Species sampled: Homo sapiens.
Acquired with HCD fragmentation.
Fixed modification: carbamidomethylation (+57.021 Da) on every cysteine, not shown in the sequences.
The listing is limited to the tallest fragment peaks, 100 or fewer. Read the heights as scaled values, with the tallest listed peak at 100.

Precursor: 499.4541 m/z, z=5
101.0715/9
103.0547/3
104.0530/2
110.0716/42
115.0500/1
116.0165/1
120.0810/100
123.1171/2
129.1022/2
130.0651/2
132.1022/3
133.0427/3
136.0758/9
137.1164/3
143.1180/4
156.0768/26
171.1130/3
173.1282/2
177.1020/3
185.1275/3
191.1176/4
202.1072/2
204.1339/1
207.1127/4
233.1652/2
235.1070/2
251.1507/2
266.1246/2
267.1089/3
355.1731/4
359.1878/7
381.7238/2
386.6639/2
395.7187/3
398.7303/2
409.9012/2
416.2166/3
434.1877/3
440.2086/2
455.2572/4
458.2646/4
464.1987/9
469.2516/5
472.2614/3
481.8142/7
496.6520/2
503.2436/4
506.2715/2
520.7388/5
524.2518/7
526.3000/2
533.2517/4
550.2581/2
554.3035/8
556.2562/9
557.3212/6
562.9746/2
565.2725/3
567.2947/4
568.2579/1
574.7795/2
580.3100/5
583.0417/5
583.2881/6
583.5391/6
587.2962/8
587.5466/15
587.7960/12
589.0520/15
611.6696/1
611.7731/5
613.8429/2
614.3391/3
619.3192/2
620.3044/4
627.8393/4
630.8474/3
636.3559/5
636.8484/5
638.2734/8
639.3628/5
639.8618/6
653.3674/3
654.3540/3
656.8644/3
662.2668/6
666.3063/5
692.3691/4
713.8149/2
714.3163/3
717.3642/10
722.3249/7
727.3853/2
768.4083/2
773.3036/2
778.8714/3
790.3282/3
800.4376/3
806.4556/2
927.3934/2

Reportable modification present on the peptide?
No.

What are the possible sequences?
FSRPAQLHIGFQALHQFCAQH
ID confidence: secure

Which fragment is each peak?
immonium Q 101.0715
immonium H 110.0716
immonium F 120.0810
immonium C(cam) 133.0427
internal-IG-CO 143.1180
y1 156.0768
internal-IG 171.1130
internal-AL 185.1275
a2 207.1127
b2 235.1070
internal-LH 251.1507
y2-H2O 266.1246
y2-NH3 267.1089
y3 355.1731
y7++ 464.1987
b8++ 469.2516
y8++ 520.7388
b10++ 554.3035
y9++ 556.2562
y14+++ 565.2725
y10-NH3++ 611.7731
b11-NH3++ 619.3192
b11++ 627.8393
y5 662.2668
y12-NH3++ 713.8149
y12-NH3++ isotope 714.3163
y12++ 722.3249
b13++ 727.3853
y6-NH3 773.3036
y13++ 778.8714
y6 790.3282
b7 800.4376
y7 927.3934

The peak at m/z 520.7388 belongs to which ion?
The ion at m/z 520.7388 is y8++, corresponding to the last 8 residues (LHQFCAQH), charge 2+.